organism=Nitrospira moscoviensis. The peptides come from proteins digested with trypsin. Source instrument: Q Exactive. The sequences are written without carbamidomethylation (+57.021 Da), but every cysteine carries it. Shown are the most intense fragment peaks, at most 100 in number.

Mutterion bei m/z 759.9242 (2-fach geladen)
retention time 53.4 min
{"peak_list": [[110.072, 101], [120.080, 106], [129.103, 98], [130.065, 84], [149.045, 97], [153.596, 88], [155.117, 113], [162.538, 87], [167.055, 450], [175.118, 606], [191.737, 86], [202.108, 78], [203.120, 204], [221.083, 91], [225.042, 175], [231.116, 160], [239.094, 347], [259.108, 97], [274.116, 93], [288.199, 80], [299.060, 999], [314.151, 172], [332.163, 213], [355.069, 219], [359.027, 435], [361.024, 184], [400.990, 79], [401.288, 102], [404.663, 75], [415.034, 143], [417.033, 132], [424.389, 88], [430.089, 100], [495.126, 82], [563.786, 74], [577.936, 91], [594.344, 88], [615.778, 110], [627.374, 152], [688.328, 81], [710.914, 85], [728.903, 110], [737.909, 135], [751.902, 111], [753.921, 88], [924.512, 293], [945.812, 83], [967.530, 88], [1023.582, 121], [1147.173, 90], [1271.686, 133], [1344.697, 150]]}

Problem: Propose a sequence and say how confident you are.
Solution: VMTFVGTRPEIIR
Probability: 0.99
Could also be: none close

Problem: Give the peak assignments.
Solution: 175.12 -> y1 | 288.20 -> y2 | 401.29 -> y3 | 627.37 -> y5 | 594.34 -> y10^2 | 231.12 -> b2 | 332.16 -> b3 | 924.51 -> y8-NH3 | 1023.58 -> y9-NH3 | 1271.69 -> y11-NH3 | 314.15 -> b3-H2O | 203.12 -> a2 | 120.08 -> immonium F

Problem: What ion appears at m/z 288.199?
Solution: m/z 288.199 is identified as y2, representing the last 2 residues (IR), charge 1+.

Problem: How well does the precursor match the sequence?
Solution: The calculated m/z is 759.9267, so the error is -3.3 ppm.